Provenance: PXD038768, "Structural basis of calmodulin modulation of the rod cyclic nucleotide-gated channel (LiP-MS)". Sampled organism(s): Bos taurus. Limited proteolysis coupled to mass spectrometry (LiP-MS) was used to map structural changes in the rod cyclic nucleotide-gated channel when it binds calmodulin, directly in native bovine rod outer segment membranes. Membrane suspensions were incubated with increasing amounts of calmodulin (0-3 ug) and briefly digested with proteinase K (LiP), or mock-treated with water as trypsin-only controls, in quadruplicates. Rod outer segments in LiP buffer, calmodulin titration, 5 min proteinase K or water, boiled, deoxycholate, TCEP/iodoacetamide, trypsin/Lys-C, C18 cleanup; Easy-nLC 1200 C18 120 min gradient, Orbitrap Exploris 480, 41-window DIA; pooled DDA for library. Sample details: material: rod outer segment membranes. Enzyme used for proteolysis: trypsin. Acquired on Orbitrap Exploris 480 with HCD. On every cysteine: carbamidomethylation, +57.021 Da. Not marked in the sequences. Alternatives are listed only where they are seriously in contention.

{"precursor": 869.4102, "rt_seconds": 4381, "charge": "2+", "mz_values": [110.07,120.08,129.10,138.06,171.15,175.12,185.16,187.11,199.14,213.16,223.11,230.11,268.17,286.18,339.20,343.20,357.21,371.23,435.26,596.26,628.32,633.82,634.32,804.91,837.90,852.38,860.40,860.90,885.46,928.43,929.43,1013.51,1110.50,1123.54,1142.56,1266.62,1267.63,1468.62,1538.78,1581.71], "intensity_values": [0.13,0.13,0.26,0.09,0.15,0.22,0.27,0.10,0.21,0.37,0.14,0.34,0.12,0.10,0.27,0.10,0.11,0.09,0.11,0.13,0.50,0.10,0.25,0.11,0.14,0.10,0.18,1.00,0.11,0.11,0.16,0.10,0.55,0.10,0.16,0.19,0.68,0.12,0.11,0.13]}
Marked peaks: 175.12 -> y1; 596.26 -> y4; 1110.50 -> y9; 1468.62 -> y12; 1581.71 -> y13; 628.32 -> b5; 885.46 -> b8; 1013.51 -> b9; 1142.56 -> b10; 860.40 -> precursor-H2O 2+; 860.90 -> precursor-NH3 2+; 120.08 -> F immonium
Call: RLWGDSGIQECFNR (confidence 0.99)
Theoretical neutral mass: 1736.8053 Da
Precursor error: +0.3 ppm
Explained intensity: 40%
Backbone bonds with an ion: 7 of 13
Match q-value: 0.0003
Protein match: Guanine nucleotide-binding protein G(o) subunit alpha (GNAO1, P08239)
Location: 130-143
Observed mass: 1736.806 Da
Specificity: one end was not made by the enzyme
Order not shown by the fragments: W3-D5, S6-I8, C11-N13